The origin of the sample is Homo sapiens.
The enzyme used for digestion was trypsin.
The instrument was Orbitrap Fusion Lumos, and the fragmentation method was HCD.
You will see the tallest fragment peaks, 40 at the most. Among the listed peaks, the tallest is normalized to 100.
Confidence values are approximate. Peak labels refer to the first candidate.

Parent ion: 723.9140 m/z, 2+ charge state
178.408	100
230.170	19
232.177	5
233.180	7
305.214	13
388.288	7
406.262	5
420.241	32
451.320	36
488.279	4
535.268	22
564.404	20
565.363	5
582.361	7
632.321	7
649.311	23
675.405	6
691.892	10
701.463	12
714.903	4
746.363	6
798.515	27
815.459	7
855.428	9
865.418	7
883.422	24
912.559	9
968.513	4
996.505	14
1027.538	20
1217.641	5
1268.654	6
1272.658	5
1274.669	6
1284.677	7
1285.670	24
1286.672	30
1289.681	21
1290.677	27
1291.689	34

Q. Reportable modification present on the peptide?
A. Yes, it is modified: a TMTpro tag on the N-terminus and a TMTpro tag on K7.

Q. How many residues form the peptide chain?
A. Residue count: 7.

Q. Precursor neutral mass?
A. Applying (m/z − 1.00728) × 2 yields 1445.813 Da.

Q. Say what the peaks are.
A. 451.320 = y1 +K[TMTpro], 564.404 = y2 +L, 701.463 = y3 +H, 798.515 = y4 +P, 912.559 = y5 +N, 420.241 = b1 +[TMTpro]-D, 535.268 = b2 +D, 649.311 = b3 +N, 746.363 = b4 +P, 883.422 = b5 +H, 996.505 = b6 +L, 865.418 = b5-H2O, 855.428 = a5, 968.513 = a6, 714.903 = prec-H2O++, 305.214 = whole tag

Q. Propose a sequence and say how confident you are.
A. {"[TMTpro]-DDNPHLK[TMTpro]": "very strong, 99%"}

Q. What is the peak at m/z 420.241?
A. Ion b1 is the peak at m/z 420.241: the first residue (D), charge 1+.